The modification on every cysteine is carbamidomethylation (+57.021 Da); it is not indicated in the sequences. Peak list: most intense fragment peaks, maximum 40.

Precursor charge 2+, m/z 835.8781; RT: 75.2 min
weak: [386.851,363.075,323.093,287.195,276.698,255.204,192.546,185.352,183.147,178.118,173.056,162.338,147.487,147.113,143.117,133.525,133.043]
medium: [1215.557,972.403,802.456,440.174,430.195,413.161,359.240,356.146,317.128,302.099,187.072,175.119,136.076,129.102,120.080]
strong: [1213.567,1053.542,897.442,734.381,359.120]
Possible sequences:
#1 DGEGVCGVYPYDIAR - 0.99
Modified residues: only the fixed ones
Molecular formula: C72H107N19O25S
Error: +0.6 ppm
Explained intensity: 67%
Bond coverage: 9 of 14
Source protein: ATP-dependent Clp protease adapter protein ClpS (clpS, P56066)
Location: 52-66
Protein's organism: Helicobacter pylori
Order not fixed by the main ion series: D1-G2, G7-V8, P10-D12, I13-A14
Fragment assignments:
- 175.119: y1
- 359.240: y3
- 734.381: y6
- 897.442: y7
- 1053.542: y9
- 1213.567: y10
- 173.056: b2
- 302.099: b3
- 359.120: b4
- 440.174: b5-H2O
- 187.072: internal GE
- 317.128: internal GVC
- 133.043: Imm-C(cam)
- 136.076: Imm-Y

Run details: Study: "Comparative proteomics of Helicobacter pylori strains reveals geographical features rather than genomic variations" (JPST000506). Sample conditions: organism: Helicobacter pylori. For digestion, trypsin was used.